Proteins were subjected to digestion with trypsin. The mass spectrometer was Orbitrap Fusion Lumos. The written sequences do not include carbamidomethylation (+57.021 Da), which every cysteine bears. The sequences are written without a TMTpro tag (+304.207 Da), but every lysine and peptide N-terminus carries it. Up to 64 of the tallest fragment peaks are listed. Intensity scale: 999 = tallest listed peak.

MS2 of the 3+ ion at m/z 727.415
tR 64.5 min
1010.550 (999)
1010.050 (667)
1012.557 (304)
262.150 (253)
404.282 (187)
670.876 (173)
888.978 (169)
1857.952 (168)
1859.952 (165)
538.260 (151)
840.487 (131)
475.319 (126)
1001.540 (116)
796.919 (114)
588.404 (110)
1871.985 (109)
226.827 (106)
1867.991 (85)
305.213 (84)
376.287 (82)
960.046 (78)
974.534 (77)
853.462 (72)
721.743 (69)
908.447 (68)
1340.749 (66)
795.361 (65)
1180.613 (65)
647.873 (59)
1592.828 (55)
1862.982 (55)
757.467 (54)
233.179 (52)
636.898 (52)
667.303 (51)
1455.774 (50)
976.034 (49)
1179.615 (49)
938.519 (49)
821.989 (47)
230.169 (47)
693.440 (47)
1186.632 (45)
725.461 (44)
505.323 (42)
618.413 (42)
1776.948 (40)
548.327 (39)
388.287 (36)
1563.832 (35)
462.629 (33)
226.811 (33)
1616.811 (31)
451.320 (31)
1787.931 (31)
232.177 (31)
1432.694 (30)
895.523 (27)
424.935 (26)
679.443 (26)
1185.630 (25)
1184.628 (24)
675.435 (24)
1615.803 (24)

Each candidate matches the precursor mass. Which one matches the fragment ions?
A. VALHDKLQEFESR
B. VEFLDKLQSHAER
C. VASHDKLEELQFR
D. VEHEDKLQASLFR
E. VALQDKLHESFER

VALHDKLQEFESR, listed as A.

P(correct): 99%
Fragment assignments: 262.15: y2, 305.21: tag ion, 376.29: a1, 404.28: b1, 475.32: b2, 538.26: y4, 588.40: b3, 636.90: b6²⁺, 667.30: y5, 670.88: y8²⁺, 693.44: b7²⁺, 721.74: prec-NH3³⁺, 725.46: b4, 757.47: b8²⁺, 795.36: y6, 796.92: y10²⁺, 821.99: b9²⁺, 840.49: b5, 853.46: y11²⁺, 888.98: y12²⁺, 895.52: b10²⁺, 908.45: y7, 960.05: b11²⁺, 1340.75: y8, 1455.77: y9, 1592.83: y10, 1776.95: y12